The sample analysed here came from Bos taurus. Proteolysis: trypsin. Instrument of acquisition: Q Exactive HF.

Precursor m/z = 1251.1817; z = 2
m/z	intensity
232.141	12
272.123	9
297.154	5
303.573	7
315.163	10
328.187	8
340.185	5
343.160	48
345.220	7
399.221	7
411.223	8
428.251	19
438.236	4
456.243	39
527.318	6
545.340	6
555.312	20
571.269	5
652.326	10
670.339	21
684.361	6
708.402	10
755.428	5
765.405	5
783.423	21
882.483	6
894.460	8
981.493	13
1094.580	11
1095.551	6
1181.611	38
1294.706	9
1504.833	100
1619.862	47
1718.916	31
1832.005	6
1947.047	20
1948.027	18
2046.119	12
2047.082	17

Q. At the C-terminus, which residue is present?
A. The residue is arginine (R).

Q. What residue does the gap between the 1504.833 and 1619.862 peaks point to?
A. They sit 115.029 apart, and that matches aspartate (D) (residue mass 115.027).

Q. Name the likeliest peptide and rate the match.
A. {"N[+0.9840]GVAIVDIVDPLISLSGEYSIIGR": "confident"}

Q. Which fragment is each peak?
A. 1504.833 y14, 343.160 b4, 1619.862 y15, 456.243 b5, 1181.611 y11, 1718.916 y16, 670.339 b7, 783.423 b8, 555.312 b6, 1947.047 y18, 428.251 a5, 981.493 y9, 2046.119 y19, 232.141 y2, 1094.580 b11, 652.326 b7-H2O, 708.402 y6, 315.163 a4, 1294.706 y12, 272.123 b3, 894.460 y8, 328.187 internal IVD, 345.220 y3, 399.221 internal AIVD, 882.483 b9, 545.340 y5, 527.318 a6, 1832.005 y17, 755.428 a8, 765.405 b8-H2O, 438.236 b5-H2O

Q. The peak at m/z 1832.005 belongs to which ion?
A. m/z 1832.005 corresponds to y17, i.e. the last 17 residues (IVDPLISLSGEYSIIGR), charge 1+.

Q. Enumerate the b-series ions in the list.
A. b3, b4, b5, b6, b7, b8, b9 and b11.

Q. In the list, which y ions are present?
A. y2, y3, y5, y6, y8, y9, y11, y12, y14, y15, y16, y17, y18 and y19.

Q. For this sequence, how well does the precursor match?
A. Calculated m/z: 1251.1785; error: +2.5 ppm.